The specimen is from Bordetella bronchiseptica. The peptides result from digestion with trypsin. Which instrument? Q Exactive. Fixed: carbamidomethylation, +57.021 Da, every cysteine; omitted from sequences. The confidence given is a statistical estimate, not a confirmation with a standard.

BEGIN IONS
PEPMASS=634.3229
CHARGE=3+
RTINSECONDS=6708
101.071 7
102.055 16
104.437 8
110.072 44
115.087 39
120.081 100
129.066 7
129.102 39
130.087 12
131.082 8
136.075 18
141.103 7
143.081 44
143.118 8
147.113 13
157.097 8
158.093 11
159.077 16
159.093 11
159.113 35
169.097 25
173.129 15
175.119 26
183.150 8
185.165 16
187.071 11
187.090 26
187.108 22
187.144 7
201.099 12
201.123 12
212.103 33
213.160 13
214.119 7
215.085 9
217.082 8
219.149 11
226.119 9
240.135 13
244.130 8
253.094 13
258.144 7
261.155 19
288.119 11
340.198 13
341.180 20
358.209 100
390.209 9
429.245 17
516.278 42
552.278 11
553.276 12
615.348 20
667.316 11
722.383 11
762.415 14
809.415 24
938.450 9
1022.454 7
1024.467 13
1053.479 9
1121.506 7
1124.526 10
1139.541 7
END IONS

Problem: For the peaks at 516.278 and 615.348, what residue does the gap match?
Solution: Between the peaks lies a gap of 99.070, matching valine (V), for which the residue mass is 99.068.

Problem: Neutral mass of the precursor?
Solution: 1899.947 Da, the result of (m/z minus 1.00728) times 3.

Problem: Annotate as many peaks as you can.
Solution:
imm F	120.081
y3	358.209
imm H	110.072
y5	516.278
y1-H2O	129.102
a2	159.113
PN internal	212.103
b2-H2O	169.097
b2	187.108
y6	615.348
y3-NH3	341.180
y2	261.155
y4	429.245
SA internal	159.077
imm E	102.055
y7	762.415
b3-H2O	240.135
HD internal	253.094
y1	147.113
y3-H2O	340.198
y1-NH3	130.087
SAE internal	288.119
y2-NH3	244.130
y2++	131.082
DT internal	217.082
b12	1139.541
b3	258.144

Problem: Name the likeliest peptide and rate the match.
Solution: VSAELAHDTGSAFVSAPNK
Estimated probability: 0.90
Also possible: none close

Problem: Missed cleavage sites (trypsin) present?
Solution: It has none.

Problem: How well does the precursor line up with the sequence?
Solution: We calculate m/z 634.3182, so the error is +7.5 ppm.

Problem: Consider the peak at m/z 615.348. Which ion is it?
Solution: The m/z 615.348 peak is y6, meaning the last 6 residues (VSAPNK), charge 1+.

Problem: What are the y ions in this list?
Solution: y1, y2, y3, y4, y5, y6 and y7.